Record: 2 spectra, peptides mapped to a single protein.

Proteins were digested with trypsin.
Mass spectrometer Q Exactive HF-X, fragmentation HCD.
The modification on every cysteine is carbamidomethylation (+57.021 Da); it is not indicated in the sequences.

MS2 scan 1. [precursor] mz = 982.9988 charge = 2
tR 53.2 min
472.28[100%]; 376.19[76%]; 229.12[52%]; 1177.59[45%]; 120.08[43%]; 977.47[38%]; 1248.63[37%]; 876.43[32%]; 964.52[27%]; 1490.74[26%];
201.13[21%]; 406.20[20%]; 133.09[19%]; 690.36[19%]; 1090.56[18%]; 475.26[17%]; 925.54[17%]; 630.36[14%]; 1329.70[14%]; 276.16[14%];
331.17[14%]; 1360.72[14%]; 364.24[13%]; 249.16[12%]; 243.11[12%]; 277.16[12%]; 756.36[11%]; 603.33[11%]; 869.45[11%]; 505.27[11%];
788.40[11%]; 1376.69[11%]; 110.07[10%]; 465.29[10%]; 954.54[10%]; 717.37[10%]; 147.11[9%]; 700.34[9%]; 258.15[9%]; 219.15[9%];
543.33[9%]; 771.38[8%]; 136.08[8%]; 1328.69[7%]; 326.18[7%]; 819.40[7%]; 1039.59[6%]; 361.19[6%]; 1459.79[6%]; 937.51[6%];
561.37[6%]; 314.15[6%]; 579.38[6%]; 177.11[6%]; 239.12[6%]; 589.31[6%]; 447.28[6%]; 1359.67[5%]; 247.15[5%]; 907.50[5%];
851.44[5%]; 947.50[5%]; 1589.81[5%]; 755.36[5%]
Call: DLFVNQASLTGESMPVEK (0.99)
Fragment assignments:
y1 147.11
y2 276.16
y4 472.28
y5 603.33
y6 690.36
y7 819.40
y8 876.43
y9 977.47
y10 1090.56
y11 1177.59
y12 1248.63
y13 1376.69
y14 1490.74
y15 1589.81
b2 229.12
b3 376.19
b4 475.26
b5 589.31
b6 717.37
b7 788.40
y2-H2O 258.15
y13-NH3 1359.67
b6-NH3 700.34
b7-NH3 771.38
a2 201.13
int. FV-CO 219.15
int. NQ 243.11
int. FV 247.15
int. NQA 314.15
int. PVE 326.18
int. FVN 361.19
imm(F) 120.08
Probable co-eluting peptide: YIEVVGTYNPVVSPAEVK/2 at m/z 982.54, with b2 277.16, b3 406.20, b4 505.27, y6 630.36, y10 1039.59, y13 1360.72, y14 1459.79

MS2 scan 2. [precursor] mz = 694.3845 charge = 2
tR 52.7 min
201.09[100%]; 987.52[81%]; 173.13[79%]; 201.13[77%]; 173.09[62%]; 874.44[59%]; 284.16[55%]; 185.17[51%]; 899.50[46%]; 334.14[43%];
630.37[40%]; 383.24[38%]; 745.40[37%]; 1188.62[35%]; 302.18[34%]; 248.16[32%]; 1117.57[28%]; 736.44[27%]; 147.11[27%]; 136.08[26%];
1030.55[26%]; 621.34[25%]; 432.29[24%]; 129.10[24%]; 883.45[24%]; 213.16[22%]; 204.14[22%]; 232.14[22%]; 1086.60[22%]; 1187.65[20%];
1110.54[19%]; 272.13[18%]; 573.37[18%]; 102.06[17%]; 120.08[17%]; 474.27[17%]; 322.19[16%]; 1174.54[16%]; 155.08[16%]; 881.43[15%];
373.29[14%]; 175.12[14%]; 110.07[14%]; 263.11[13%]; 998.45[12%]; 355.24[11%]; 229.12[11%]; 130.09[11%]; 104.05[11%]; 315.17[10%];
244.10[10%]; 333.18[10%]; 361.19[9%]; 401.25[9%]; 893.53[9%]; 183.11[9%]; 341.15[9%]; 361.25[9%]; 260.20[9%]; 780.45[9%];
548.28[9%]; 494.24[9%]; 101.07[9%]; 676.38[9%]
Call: SLTVLEDGVLEGR (0.99)
Fragment assignments:
y1 175.12
y2 232.14
y3 361.19
y4 474.27
y6 630.37
y7 745.40
y8 874.44
y9 987.52
y10 1086.60
y11 1187.65
b2 201.13
b3 302.18
b4 401.25
b2-H2O 183.11
b3-H2O 284.16
b4-H2O 383.24
a2 173.13
imm(E) 102.06

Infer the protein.
Magnesium-transporting ATPase, P-type 1 (mgtA, A0A5F0MDN8, Carnobacterium divergens).

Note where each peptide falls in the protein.
DLFVNQASLTGESMPVEK (175-192), SLTVLEDGVLEGR (647-659).

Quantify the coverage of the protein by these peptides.
The peptides cover 31 of the 869 residues, i.e. 4%.